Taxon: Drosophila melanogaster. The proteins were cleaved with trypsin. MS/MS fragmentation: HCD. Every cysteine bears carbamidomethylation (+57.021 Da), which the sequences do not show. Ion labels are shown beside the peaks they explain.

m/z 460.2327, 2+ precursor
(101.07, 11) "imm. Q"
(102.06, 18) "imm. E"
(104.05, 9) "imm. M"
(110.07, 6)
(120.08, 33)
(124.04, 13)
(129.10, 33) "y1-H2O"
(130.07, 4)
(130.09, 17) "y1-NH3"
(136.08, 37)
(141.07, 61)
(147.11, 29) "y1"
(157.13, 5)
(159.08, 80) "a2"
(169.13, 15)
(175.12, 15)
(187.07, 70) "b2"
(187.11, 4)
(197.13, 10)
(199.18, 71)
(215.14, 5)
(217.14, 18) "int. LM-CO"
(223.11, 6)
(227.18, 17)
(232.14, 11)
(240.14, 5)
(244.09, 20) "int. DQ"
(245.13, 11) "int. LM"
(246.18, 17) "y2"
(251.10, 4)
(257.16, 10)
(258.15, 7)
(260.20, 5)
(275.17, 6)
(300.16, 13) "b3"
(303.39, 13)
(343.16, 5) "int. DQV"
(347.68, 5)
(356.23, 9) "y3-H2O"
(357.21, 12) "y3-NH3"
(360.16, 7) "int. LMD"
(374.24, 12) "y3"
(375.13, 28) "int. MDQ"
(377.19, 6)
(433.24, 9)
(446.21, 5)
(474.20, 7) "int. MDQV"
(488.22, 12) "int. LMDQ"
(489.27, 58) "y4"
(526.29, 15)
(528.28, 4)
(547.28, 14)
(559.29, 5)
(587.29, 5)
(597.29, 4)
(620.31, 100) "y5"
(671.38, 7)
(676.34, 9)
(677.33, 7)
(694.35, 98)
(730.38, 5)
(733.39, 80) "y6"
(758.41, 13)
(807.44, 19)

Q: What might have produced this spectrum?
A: GELMDQVK, 99%